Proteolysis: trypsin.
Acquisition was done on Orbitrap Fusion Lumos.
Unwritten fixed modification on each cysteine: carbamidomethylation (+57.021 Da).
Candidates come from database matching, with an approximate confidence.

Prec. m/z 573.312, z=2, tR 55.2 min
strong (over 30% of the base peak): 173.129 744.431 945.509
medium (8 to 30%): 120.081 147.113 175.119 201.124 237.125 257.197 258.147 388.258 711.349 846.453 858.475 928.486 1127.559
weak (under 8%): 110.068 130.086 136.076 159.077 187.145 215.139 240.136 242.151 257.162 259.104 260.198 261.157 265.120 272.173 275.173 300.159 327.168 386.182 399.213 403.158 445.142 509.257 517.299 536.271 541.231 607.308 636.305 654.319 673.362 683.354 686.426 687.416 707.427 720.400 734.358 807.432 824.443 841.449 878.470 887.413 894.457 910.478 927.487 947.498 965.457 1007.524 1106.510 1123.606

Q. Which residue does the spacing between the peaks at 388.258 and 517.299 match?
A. The residue matching the gap of 129.041 is glutamate (E), residue mass 129.043.

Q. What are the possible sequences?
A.
  SISNGLGELQK (0.99)

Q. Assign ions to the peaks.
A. 130.086 (y1-NH3+) | 147.113 (y1+) | 173.129 (a2+) | 201.124 (b2+) | 242.151 (int LQ) | 257.162 (y2-H2O+) | 258.147 (y2-NH3+) | 259.104 (int SNG) | 275.173 (y2+) | 300.159 (int LGE) | 388.258 (y3+) | 517.299 (y4+) | 687.416 (y6+) | 744.431 (y7+) | 841.449 (y8-NH3+) | 858.475 (y8+) | 927.487 (y9-H2O+) | 928.486 (y9-NH3+) | 945.509 (y9+)

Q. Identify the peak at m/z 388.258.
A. m/z 388.258 is labelled y3+, which refers to the last 3 residues (LQK), charge 1+.

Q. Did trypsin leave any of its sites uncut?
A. None present.

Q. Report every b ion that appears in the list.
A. b2.

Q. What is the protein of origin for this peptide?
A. Uncharacterized protein (g.27484, A0A1B6EHN6, Cuerna arida), residues 209 to 219.